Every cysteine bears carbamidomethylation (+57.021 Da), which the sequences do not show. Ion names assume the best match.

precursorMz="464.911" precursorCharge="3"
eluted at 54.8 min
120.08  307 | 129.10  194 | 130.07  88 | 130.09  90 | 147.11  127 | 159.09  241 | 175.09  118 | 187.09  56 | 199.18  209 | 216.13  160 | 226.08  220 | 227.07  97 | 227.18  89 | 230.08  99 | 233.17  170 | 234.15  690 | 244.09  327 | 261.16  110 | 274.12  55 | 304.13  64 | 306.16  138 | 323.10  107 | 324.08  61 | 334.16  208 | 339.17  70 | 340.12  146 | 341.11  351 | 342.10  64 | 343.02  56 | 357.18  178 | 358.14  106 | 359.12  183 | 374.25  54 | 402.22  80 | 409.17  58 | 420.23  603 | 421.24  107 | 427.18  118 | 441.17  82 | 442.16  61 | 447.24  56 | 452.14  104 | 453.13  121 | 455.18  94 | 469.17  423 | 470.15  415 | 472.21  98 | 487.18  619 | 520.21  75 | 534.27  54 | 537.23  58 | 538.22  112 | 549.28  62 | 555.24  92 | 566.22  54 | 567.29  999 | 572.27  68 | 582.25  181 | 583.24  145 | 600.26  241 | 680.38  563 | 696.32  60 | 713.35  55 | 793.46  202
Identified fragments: y1 +K 147.11, y2 +S 234.15, y3 +W 420.23, y4 +F 567.29, y5 +I 680.38, y6 +L 793.46, b2 +QD 244.09, b3 +N 358.14, b4 +E 487.18, b5 +I 600.26, b6 +L 713.35, y1-H2O 129.10, y1-NH3 130.09, y2-H2O 216.13, y3-H2O 402.22, y4-H2O 549.28, b2-H2O 226.08, b2-NH3 227.07, b3-H2O 340.12, b3-NH3 341.11, b4-H2O 469.17, b4-NH3 470.15, b5-H2O 582.25, b5-NH3 583.24, b6-NH3 696.32, a5 572.27, int(IL-CO) 199.18, int(IL) 227.18, int(DN) 230.08, int(IF-CO) 233.17, int(IF) 261.16, int(WS) 274.12, int(FW-CO) 306.16, int(FW) 334.16, int(NEI-H2O) 339.17, int(NEI) 357.18, int(DNE) 359.12, int(LIF) 374.25, int(IFW) 447.24, int(DNEI) 472.21, int(IFWS) 534.27, imm(F) 120.08, imm(W) 159.09
Putative peptide: QDNEILIFWSK (confidence 99%)
Calculated mass: 1391.7085 Da
Cleavages seen: 9 of 10
From protein: C-reactive protein (CRP, P02741)
Precursor neutral mass: 1391.711 Da
Order taken from the database: Q1-D2

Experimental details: Source organism: Homo sapiens. Proteolysis: trypsin. Fragmentation | HCD.